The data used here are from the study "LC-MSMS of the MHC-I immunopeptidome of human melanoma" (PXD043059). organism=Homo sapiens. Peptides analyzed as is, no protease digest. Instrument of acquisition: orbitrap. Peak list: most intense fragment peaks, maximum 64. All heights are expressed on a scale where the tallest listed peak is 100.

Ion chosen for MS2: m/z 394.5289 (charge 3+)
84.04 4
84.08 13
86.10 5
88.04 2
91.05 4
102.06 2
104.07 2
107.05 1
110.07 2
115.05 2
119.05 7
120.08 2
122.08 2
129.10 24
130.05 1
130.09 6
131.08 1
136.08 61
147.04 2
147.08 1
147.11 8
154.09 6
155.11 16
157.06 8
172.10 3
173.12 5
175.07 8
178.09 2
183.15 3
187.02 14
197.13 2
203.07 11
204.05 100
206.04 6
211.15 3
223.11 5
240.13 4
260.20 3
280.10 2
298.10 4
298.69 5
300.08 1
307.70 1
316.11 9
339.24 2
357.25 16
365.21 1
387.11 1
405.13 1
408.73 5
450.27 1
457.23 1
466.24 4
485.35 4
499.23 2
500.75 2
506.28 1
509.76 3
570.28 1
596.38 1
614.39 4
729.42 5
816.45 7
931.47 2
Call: YSDSDEKPLK [99%]
Backbone bonds with an ion: 9 of 9 | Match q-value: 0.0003 | Precursor neutral mass: 1180.565 Da
Peak identities:
147.11	y1
260.20	y2
357.25	y3
485.35	y4
614.39	y5
307.70	y5²⁺
729.42	y6
365.21	y6²⁺
816.45	y7
408.73	y7²⁺
931.47	y8
466.24	y8²⁺
509.76	y9²⁺
129.10	y1-H2O
130.09	y1-NH3
339.24	y3-H2O
596.38	y5-H2O
298.69	y5-H2O²⁺
457.23	y8-H2O²⁺
500.75	y9-H2O²⁺
223.11	a2
405.13	internal SDSD
84.04	imm(E-H2O)
84.08	imm(K-NH3)
86.10	imm(L/I)
88.04	imm(D)
102.06	imm(E)
136.08	imm(Y)